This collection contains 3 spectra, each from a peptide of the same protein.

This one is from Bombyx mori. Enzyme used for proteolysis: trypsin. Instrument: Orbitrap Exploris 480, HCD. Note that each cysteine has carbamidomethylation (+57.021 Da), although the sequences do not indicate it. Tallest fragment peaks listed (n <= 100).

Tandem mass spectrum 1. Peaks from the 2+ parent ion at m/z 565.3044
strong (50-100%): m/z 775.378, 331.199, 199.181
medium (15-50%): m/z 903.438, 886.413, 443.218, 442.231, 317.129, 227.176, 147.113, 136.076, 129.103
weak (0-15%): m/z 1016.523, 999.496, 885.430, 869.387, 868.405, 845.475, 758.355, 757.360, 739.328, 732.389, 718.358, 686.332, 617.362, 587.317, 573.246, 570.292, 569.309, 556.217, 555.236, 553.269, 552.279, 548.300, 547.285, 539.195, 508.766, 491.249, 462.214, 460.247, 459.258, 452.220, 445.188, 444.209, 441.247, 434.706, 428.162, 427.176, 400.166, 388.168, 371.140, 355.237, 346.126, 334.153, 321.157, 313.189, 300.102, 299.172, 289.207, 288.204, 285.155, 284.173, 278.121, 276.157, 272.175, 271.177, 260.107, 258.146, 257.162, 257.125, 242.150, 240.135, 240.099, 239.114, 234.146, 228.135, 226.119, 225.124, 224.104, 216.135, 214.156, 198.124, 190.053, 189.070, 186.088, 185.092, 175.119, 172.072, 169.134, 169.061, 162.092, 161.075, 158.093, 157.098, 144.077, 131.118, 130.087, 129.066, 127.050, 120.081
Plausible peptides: {"ILQGMQQPSK": "high"}
Matched peaks:
| m/z | ion |
|---|---|
| 129.103 | y1-H2O |
| 130.087 | y1-NH3 |
| 147.113 | y1 |
| 157.098 | PS-CO internal |
| 158.093 | QG-CO internal |
| 161.075 | GM-CO internal |
| 185.092 | PS internal |
| 186.088 | QG internal |
| 189.070 | GM internal |
| 198.124 | QP-CO internal |
| 199.181 | a2 |
| 214.156 | LQ-CO internal |
| 216.135 | y2-H2O |
| 226.119 | QP internal |
| 227.176 | b2 |
| 234.146 | y2 |
| 242.150 | LQ internal |
| 257.125 | QQ internal |
| 260.107 | MQ internal |
| 285.155 | y5-H2O^2 |
| 299.172 | LQG internal |
| 313.189 | y3-H2O |
| 317.129 | QGM internal |
| 331.199 | y3 |
| 355.237 | b3 |
| 388.168 | MQQ internal |
| 441.247 | y4-H2O |
| 442.231 | y4-NH3 |
| 443.218 | y8-H2O^2 |
| 445.188 | QGMQ internal |
| 452.220 | y8^2 |
| 459.258 | y4 |
| 508.766 | y9^2 |
| 569.309 | y5-H2O |
| 570.292 | y5-NH3 |
| 587.317 | y5 |
| 718.358 | y6 |
| 758.355 | y7-NH3 |
| 775.378 | y7 |
| 885.430 | y8-H2O |
| 886.413 | y8-NH3 |
| 903.438 | y8 |
| 999.496 | y9-NH3 |
| 1016.523 | y9 |

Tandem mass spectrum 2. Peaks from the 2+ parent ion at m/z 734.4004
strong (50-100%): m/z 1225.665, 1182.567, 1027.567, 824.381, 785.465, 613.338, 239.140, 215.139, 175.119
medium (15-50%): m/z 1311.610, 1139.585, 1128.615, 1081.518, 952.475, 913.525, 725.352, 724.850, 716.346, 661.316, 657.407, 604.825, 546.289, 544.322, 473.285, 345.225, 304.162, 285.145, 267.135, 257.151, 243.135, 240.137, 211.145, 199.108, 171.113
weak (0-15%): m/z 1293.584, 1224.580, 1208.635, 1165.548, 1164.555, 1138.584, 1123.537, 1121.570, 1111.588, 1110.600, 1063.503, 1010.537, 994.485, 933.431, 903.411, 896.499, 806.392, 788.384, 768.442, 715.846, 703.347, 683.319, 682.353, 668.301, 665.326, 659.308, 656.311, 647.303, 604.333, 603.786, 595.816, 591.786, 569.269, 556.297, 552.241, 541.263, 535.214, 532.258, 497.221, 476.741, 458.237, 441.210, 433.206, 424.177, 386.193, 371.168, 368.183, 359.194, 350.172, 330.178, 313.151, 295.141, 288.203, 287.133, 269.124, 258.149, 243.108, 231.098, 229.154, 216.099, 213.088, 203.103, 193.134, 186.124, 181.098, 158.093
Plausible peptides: {"LEPTNQQLAQGLR": "high"}
Matched peaks:
| m/z | ion |
|---|---|
| 158.093 | y1-NH3 |
| 175.119 | y1 |
| 215.139 | a2 |
| 243.135 | b2 |
| 288.203 | y2 |
| 295.141 | PTN-H2O internal |
| 313.151 | PTN internal |
| 345.225 | y3 |
| 371.168 | NQQ internal |
| 441.210 | PTNQ internal |
| 473.285 | y4 |
| 544.322 | y5 |
| 556.297 | y10-NH3^2 |
| 569.269 | PTNQQ internal |
| 604.333 | y11-H2O^2 |
| 604.825 | y11-NH3^2 |
| 613.338 | y11^2 |
| 657.407 | y6 |
| 665.326 | b6-H2O |
| 682.353 | PTNQQL internal |
| 768.442 | y7-NH3 |
| 785.465 | y7 |
| 896.499 | y8-NH3 |
| 913.525 | y8 |
| 1010.537 | y9-NH3 |
| 1027.567 | y9 |
| 1110.600 | y10-H2O |
| 1111.588 | y10-NH3 |
| 1128.615 | y10 |
| 1208.635 | y11-NH3 |
| 1225.665 | y11 |

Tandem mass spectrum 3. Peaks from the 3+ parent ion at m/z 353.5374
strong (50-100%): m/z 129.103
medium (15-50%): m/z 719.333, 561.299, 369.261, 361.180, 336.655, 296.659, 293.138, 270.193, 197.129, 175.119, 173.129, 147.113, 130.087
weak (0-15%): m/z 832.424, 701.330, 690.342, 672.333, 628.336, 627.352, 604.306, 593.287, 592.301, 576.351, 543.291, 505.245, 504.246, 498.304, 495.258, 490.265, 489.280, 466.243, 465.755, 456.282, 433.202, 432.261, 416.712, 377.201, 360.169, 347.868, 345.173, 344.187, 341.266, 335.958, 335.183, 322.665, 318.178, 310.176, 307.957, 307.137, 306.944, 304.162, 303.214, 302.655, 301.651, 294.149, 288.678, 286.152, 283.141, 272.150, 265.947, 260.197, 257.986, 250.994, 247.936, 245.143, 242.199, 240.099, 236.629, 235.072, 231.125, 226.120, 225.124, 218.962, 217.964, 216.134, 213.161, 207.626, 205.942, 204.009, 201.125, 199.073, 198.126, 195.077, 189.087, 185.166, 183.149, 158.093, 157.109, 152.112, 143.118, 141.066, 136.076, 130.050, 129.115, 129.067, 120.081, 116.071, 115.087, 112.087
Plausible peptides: {"RIVEEERK": "high"}
Matched peaks:
| m/z | ion |
|---|---|
| 112.087 | R-NH3 immonium |
| 129.103 | y1-H2O |
| 129.115 | a1 |
| 130.087 | y1-NH3 |
| 147.113 | y1 |
| 152.112 | y2^2 |
| 207.626 | y3-H2O^2 |
| 242.199 | a2 |
| 270.193 | b2 |
| 272.150 | y4-H2O^2 |
| 303.214 | y2 |
| 341.266 | a3 |
| 369.261 | b3 |
| 432.261 | y3 |
| 498.304 | b4 |
| 543.291 | y4-H2O |
| 561.299 | y4 |
| 627.352 | b5 |
| 672.333 | y5-H2O |
| 690.342 | y5 |
Probably mixed in: KVIDDKGER, charge 3, m/z 353.86; its peaks: y1 175.119, y2 304.162, b4 456.282, y4 489.280, y5 604.306, y6 719.333

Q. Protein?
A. Stress-induced-phosphoprotein 1 (HOP, Q5CCL7).

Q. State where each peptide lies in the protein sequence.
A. LEPTNQQLAQGLR (101-113), RIVEEERK (346-353), ILQGMQQPSK (438-447).

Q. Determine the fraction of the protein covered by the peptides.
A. The sequence coverage is 31 of 541 residues, equal to 6%.